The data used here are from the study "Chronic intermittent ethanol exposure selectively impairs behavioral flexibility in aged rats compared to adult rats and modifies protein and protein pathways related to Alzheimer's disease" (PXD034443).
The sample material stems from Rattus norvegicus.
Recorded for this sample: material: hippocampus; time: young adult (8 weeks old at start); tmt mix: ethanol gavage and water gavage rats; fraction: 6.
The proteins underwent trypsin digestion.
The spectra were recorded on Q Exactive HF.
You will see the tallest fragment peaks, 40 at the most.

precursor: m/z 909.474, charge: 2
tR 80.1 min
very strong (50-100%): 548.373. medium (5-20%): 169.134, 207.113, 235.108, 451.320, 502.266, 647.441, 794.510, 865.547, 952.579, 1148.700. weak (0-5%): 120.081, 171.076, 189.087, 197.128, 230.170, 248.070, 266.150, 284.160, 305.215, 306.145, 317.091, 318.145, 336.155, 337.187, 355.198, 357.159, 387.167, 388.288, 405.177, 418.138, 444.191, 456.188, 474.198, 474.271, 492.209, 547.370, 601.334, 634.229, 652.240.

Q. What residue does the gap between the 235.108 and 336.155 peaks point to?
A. The difference is 101.047, which corresponds to threonine (T), residue mass 101.048.

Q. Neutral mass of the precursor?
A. Take the m/z, subtract 1.00728, multiply what remains by 2, and you get 1816.933 Da.

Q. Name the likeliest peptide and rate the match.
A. SFTSSC[Carbamidomethyl]PVSAFVPK[TMTpro] (prob. 99%)

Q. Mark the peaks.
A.
451.320  y1
548.373  y2
647.441  y3
794.510  y4
865.547  y5
952.579  y6
1148.700  y8
235.108  b2
336.155  b3
318.145  b3-H2O
405.177  b4-H2O
492.209  b5-H2O
652.240  b6-H2O
207.113  a2
169.134  internal PV-CO
171.076  internal TS-H2O
189.087  internal TS
197.128  internal PV
248.070  internal SC[Carbamidomethyl]
266.150  internal PVS-H2O
284.160  internal PVS
306.145  internal SAF
355.198  internal PVSA
357.159  internal C[Carbamidomethyl]PV
444.191  internal SC[Carbamidomethyl]PV
502.266  internal PVSAF
601.334  internal PVSAFV
120.081  imm(F)
305.215  tag ion

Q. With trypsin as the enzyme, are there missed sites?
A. The peptide contains none.